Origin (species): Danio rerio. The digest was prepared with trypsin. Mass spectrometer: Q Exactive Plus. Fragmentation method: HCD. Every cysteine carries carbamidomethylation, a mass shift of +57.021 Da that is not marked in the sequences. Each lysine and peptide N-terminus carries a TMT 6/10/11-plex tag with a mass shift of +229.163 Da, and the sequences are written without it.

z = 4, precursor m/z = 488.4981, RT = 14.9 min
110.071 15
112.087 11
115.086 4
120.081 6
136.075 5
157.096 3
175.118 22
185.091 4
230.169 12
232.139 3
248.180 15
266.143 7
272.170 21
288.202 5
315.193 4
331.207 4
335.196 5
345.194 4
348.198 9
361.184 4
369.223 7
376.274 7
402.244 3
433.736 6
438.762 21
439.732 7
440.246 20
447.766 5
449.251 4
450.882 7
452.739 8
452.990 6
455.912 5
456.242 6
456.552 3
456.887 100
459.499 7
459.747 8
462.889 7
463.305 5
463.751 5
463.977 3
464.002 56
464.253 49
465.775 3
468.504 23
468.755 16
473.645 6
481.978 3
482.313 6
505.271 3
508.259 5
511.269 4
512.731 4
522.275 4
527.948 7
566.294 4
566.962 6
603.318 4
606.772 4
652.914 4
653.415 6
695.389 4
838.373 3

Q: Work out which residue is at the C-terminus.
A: It is arginine (R).

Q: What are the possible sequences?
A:
* PGERQS[Phospho]IRDNSAVGR (highly likely)

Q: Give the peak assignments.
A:
ion	m/z
R-NH3 immonium	112.087
y1	175.118
whole tag	230.169
y2	232.139
y3	331.207
b4^2	335.196
y4	402.244
b6-H3PO4^2	433.736
prec-H3PO4^4	464.002
prec-H3PO4^4 M+1	464.253
y6	603.318